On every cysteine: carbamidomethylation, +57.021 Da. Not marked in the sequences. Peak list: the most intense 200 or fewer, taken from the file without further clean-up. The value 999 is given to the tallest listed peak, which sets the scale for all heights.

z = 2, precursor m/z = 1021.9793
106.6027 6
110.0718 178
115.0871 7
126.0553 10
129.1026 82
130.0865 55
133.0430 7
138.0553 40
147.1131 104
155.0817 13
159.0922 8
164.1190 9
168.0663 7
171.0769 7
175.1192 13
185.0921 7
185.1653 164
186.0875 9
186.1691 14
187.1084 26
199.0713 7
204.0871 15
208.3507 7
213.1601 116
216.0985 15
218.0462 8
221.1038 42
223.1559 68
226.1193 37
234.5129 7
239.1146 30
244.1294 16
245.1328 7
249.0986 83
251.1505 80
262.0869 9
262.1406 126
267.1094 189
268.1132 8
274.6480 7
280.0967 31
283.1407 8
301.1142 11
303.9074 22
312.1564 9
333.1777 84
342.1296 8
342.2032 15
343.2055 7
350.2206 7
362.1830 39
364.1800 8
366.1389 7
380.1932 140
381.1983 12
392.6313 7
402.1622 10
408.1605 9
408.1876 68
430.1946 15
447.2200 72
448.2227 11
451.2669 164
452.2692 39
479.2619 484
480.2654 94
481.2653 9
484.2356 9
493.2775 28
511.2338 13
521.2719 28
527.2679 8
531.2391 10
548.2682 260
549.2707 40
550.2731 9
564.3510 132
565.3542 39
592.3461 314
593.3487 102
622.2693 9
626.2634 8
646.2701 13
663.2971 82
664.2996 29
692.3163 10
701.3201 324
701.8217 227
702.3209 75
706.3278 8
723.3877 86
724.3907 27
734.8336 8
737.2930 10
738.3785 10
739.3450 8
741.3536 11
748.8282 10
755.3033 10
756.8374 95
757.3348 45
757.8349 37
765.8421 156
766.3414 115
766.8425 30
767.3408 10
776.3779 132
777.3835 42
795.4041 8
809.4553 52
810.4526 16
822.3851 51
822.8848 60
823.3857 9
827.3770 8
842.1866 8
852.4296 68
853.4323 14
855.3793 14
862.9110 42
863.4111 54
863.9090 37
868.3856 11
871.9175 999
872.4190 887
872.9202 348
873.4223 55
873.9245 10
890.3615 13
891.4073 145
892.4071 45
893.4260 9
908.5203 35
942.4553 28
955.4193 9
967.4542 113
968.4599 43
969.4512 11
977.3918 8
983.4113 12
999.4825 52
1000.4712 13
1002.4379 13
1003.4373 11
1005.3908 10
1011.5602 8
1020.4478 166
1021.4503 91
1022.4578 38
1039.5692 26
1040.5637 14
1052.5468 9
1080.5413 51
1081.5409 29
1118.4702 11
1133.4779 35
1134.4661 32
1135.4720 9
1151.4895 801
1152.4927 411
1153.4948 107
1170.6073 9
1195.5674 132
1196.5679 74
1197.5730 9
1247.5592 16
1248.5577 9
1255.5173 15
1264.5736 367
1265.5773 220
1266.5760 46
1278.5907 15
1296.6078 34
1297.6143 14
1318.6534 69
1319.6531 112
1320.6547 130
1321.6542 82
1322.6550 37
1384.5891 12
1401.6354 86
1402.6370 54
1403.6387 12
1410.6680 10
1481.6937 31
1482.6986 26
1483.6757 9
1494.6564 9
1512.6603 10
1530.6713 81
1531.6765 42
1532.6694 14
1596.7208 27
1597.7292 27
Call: (+43.01)-EKVIEHIMEDLDTNADK
P(correct): 0.85
Could also be: EK(+43.01)VIEHIMEDLDTNADK, 0.05
Modified residues: carbamylation on the N-terminus; Molecular formula: C85H139N23O33S; Monoisotopic mass: 2041.9626 Da; Precursor error: -9.1 ppm; Explained intensity: 73%; Bonds covered: 14 of 16; Order taken from the database: E1-K2, M8-E9
Explained peaks for the leading candidate:
871.92: y15++
872.42: y15++ iso1
1151.49: y10
479.26: VIEH internal
1152.49: y10 iso1
1264.57: y11
872.92: y15++ iso2
701.32: y12++
548.27: y5
701.82: y12++ iso1
1265.58: y11 iso1
267.11: EH internal
110.07: immonium H
185.17: VI-CO internal
765.84: y13++
891.41: y8
380.19: IEH internal
776.38: y7
262.14: y2
213.16: VI internal
766.34: y13++ iso1
1153.49: y10 iso2
147.11: y1
756.84: y13-H2O++
480.27: VIEH internal iso1
1401.64: y12
333.18: y3
249.10: EH-H2O internal
663.30: y6
129.10: y1-H2O
1530.67: y13
251.15: HI internal
702.32: y12++ iso2
447.22: y4
223.16: HI-CO internal
822.88: y14++ iso1
130.09: y1-NH3
873.42: y15++ iso3
863.41: y15-NH3++
1402.64: y12 iso1
822.39: y14++
1266.58: y11 iso2
757.33: y13-H2O++ iso1
892.41: y8 iso1
1531.68: y13 iso1
862.91: y15-H2O++
777.38: y7 iso1
549.27: y5 iso1
362.18: IEH-H2O internal
757.83: y13-H2O++ iso2
863.91: y15-NH3++ iso1
1133.48: y10-H2O
1134.47: y10-NH3
766.84: y13++ iso2
239.11: EH-CO internal
664.30: y6 iso1
493.28: IEHI internal
1247.56: y11-NH3
244.13: y2-H2O
342.20: VIE internal
216.10: TN internal
430.19: y4-NH3
186.17: VI-CO internal iso1
1532.67: y13 iso2
1002.44: y9-H2O
511.23: EHIM internal
646.27: y6-NH3
381.20: IEH internal iso1
1403.64: y12 iso2
301.11: NAD internal
1003.44: y9-H2O iso1
448.22: y4 iso1
767.34: y13++ iso3
1512.66: y13-H2O
402.16: DTNA internal
692.32: y12-H2O++
531.24: y5-NH3
186.09: NA internal
823.39: y14++ iso2
550.27: y5 iso2
1248.56: y11-NH3 iso1
481.27: VIEH internal iso2
1135.47: y10-NH3 iso1
283.14: b2-H2O
268.11: EH internal iso1
245.13: IM internal
343.21: VIE internal iso1

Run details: Species of origin: Homo sapiens. Conditions of this sample: material: stimulated saliva; extract: LysC and trypsin digest; method: nano-LC C18 reversed phase, Q Exactive HF, top12 DDA HCD. Fragment ions were generated by HCD.